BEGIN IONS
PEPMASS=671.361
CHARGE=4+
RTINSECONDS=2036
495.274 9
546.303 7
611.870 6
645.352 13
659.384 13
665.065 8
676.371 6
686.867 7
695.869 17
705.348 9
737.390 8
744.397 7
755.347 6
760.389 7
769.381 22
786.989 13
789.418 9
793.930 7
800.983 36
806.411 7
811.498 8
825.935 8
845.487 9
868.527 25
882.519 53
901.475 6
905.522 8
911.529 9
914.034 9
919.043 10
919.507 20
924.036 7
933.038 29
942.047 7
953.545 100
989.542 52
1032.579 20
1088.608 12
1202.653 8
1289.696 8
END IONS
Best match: TVDFKNTLLIM(ox)TSNVGSSVIEKGGR - 99%
Modified residues: oxidation on M11 | Formula: C115H196N32O39S | Calculated monoisotopic mass: 2681.4058 Da | Bond coverage: 13 of 24 | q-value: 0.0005 | Observed mass: 2681.415 Da | Order not shown by the fragments: T1-N6, G16-S17, S18-V19, E21-R25
Assignments:
546.30: y5
659.38: y6
845.49: y8
989.54: y10
495.27: y10++
1088.61: y11
1202.65: y12
1289.70: y13
645.35: y13++
695.87: y14++
769.38: y15++
825.94: y16++
705.35: b6
806.41: b7
919.51: b8
1032.58: b9
686.87: y14-H2O++
737.39: y15-CH4SO++
760.39: y15-H2O++
793.93: y16-CH4SO++
901.48: b8-H2O

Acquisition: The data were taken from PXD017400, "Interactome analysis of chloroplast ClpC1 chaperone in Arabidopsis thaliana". Sample organism: Arabidopsis thaliana. Conditions of this sample: material: rosette leaf, StrepTactin affinity eluate. Enzymatic digestion was performed using trypsin. Instrument used: Q Exactive.